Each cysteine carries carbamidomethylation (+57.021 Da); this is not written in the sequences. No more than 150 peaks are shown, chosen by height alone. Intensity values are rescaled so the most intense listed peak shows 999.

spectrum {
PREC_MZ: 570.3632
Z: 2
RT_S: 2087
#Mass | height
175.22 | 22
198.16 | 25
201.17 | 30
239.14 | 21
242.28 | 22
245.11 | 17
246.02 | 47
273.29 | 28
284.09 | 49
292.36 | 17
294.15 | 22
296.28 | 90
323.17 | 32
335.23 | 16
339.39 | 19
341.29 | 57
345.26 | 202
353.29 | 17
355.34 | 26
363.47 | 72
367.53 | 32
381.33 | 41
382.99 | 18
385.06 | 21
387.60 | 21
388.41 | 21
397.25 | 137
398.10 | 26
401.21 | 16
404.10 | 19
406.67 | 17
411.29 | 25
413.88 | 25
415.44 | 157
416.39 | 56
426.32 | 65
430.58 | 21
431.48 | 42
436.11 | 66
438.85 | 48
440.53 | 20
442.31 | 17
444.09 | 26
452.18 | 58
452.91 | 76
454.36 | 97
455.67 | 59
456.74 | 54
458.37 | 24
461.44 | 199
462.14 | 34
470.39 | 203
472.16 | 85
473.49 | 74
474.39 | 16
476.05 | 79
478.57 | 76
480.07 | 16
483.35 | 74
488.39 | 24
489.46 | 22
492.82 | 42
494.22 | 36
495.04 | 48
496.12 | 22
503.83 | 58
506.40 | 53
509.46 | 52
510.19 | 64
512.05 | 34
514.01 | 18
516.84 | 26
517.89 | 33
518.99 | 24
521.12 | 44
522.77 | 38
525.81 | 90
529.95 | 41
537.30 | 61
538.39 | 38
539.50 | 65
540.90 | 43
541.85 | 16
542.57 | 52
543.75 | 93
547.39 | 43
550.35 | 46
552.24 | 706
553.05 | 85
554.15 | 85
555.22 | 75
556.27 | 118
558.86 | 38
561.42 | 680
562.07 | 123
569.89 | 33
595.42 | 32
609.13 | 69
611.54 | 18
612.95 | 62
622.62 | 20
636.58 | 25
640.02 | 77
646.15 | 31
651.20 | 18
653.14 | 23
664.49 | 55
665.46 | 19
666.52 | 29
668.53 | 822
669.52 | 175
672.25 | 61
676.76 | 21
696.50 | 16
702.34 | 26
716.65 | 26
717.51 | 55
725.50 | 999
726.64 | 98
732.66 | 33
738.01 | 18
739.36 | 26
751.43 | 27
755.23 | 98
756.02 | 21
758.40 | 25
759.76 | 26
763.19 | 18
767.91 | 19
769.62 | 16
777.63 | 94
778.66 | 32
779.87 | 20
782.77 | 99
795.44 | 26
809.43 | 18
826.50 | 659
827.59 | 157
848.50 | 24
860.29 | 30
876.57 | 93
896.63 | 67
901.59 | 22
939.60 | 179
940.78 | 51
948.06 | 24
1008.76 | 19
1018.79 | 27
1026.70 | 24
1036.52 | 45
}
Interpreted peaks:
175.22,y1
201.17,b2
296.28,b3-H2O
345.26,y3
397.25,b4-H2O
398.10,b4-H2O M+1
415.44,b4
416.39,b4 M+1
454.36,b5-H2O
458.37,y4
461.44,y9-H2O++
470.39,y9++
472.16,b5
561.42,precursor-H2O++
664.49,b7-H2O
665.46,b7-H2O M+1
668.53,y6
669.52,y6 M+1
725.50,y7
726.64,y7 M+1
795.44,b8
826.50,y8
827.59,y8 M+1
876.57,b9-H2O
939.60,y9
940.78,y9 M+1
1026.70,y10
Top candidate: LSLTGPLIVAR - 0.99
Calculated monoisotopic mass: 1138.7074 Da; Mass error: +3.9 ppm; Intensity explained: 49%; Backbone bonds with an ion: 8 of 10; Protein match: fumarate hydratase (Tb03.26J7.860, Q580J2); Residues: 409-419; Order not fixed by the main ion series: P6-L7, V9-A10

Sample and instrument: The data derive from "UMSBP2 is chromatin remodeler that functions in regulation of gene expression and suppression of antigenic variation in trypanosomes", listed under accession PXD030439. In terms of species, the sample is from Trypanosoma brucei. Recorded for this sample: material: cell lysate; treatment: affinity pull-down with TbUMSBP2 bait; extract: high-salt eluate, SDS-PAGE gel band, tryptic digest. The proteins were cleaved with trypsin. Note that the data were acquired on LTQ Orbitrap with CID fragmentation. The fragment scans are low resolution (about ±0.5 m/z).